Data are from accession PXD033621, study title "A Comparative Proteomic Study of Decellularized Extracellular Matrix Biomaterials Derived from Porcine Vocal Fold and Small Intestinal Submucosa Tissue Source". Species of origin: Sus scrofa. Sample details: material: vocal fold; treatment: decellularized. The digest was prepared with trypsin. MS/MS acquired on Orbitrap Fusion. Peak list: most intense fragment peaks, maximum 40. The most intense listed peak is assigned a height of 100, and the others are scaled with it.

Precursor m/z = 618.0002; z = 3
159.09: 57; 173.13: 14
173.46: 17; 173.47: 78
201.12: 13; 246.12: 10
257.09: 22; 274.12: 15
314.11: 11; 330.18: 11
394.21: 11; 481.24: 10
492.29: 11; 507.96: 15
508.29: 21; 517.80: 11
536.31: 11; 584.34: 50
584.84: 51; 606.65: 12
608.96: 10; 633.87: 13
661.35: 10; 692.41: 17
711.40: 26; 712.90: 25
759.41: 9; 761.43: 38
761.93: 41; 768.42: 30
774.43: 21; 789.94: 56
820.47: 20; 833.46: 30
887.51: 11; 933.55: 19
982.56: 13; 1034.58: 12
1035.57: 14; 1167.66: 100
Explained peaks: y4 = 492.29 | y6 +SI = 692.41 | y7 +Q = 820.47 | y8 +L = 933.55 | y10 +PH = 1167.66 | y10 2+ = 584.34 | y11 2+ +V = 633.87 | y13 2+ +GT = 712.90 | y14 2+ +P = 761.43 | y14 3+ = 507.96 | y15 2+ +G = 789.94 | y16 2+ +S = 833.46 | b2 +WS = 274.12 | a2 = 246.12 | int TV-CO = 173.13 | int TV = 201.12 | W immonium = 159.09 | y14 3+ 13C = 508.29 | y10 2+ 13C = 584.84 | y14 2+ 13C = 761.93
Sequences that fit:
  WSGPGTVPHLQSIFLGR 0.99
Elemental formula: C86H130N24O22; Theoretical neutral mass: 1850.9792 Da; Mass error: -0.2 ppm; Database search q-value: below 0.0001; Stretches of unproven order: G5-T6, P8-H9, S12-I13, F14-R17